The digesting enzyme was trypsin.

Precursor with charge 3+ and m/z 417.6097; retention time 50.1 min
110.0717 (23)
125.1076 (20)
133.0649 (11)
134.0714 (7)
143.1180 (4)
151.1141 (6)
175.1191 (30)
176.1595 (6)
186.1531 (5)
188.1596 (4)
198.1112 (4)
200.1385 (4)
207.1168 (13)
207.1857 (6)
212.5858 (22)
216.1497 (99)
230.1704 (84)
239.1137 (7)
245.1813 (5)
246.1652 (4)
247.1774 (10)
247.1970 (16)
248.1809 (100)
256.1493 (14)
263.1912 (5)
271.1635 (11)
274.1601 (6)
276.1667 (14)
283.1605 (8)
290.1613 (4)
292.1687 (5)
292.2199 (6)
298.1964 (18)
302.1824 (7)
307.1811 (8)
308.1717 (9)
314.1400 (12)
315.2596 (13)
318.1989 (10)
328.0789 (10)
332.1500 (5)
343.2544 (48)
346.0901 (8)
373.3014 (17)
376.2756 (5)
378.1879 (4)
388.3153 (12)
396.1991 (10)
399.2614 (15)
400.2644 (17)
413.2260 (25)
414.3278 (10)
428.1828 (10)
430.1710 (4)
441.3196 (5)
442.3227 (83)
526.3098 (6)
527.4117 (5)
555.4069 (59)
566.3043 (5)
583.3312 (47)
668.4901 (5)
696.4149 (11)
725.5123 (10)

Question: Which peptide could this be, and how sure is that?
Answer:
#1 [TMT6plex]-LVLIGIHTR 99%

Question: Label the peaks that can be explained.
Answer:
whole tag: 230.17
b2: 442.32
b3: 555.41
b1: 343.25
y5: 583.33
y1: 175.12
y3: 413.23
imm H: 110.07
y2: 276.17
a1: 315.26
y3++: 207.12
y6: 696.41
a2: 414.33
b5: 725.51
y3-NH3: 396.20
int. GIH: 308.17
y5-H2O++: 283.16
int. HT: 239.11
y4: 526.31
a3: 527.41
y5++: 292.17
y5-NH3: 566.30
b4: 668.49
y3-H2O++: 198.11

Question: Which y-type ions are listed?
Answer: y1, y2, y3, y4, y5 and y6.

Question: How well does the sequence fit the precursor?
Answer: By calculation the m/z is 417.6097, which means an error of 0.0 ppm.